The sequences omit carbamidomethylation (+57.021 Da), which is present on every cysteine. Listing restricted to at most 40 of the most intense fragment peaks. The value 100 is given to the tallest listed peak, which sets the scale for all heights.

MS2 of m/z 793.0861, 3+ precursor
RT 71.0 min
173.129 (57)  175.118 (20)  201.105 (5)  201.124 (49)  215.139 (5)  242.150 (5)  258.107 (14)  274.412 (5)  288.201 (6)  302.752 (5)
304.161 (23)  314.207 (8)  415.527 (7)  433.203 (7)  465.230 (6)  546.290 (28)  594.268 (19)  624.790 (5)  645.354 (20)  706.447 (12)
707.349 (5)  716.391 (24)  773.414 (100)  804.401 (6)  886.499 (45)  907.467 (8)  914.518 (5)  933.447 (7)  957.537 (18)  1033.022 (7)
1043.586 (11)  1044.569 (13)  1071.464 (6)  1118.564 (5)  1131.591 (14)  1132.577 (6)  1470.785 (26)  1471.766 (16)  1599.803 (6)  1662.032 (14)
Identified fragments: y1 +R (175.12), y2 +E (304.16), y3 +E (433.20), y4 +L (546.29), y5 +V (645.35), y6 +A (716.39), y7 +G (773.41), y8 +L (886.50), y9 +A (957.54), y10 +S (1044.57), y11 +S (1131.59), y14 +PLE (1470.79), y15 +E (1599.80), b2 +SI (201.12), b3 +L (314.21), b8 (907.47), a2 (173.13), ALG internal (242.15), PMVH internal (465.23), PMVHE internal (594.27)
Sequence: SILPMVHEPLESSALGAVLEER
Probability: 99%
PTMs: none; Chemical formula: C104H173N27O34S; Calculated monoisotopic mass: 2376.2359 Da; Precursor error: +0.2 ppm; Explained intensity: 77%; From protein: Limpet, isoform K (Lmpt, Q7KUQ6); Protein positions: 861-882; Taxon: Drosophila melanogaster; Neutral mass: 2376.236 Da

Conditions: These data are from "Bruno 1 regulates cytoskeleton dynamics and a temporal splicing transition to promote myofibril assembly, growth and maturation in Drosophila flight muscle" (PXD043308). Taxonomy: Drosophila melanogaster. Sample details: material: flight muscle. Proteolysis was carried out with trypsin. Instrument = Q Exactive HF; fragmentation = HCD.